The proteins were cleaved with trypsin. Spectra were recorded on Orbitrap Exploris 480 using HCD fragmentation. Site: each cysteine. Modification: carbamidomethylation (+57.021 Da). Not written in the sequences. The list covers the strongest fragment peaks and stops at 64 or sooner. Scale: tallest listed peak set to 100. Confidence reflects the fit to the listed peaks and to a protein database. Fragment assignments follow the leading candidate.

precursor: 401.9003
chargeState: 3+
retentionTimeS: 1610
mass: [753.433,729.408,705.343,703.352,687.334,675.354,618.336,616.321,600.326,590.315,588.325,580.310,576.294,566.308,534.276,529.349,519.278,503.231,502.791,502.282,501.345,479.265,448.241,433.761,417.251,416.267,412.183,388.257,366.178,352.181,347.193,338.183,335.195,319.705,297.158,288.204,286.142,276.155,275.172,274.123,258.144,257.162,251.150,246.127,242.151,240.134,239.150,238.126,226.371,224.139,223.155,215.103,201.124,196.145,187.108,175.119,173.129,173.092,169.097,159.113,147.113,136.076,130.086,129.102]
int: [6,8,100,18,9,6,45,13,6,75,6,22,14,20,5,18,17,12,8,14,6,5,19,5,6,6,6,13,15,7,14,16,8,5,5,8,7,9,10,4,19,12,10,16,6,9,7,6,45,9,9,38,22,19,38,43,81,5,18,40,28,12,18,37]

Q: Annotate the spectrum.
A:
147.113	y1 +K
275.172	y2 +Q
388.257	y3 +I
501.345	y4 +I
319.705	y5++ +H
753.433	y6 +D
433.761	y7++ +L
502.282	y8++ +H
335.195	y8+++
201.124	b2 +SL
338.183	b3 +H
703.352	b6 +LDH
352.181	b6++
129.102	y1-H2O
130.086	y1-NH3
257.162	y2-H2O
258.144	y2-NH3
173.129	a2
366.178	HLD internal
479.265	LHLD internal

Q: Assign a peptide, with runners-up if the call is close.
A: SLHLDHIIQK
Certainty: confident, 99%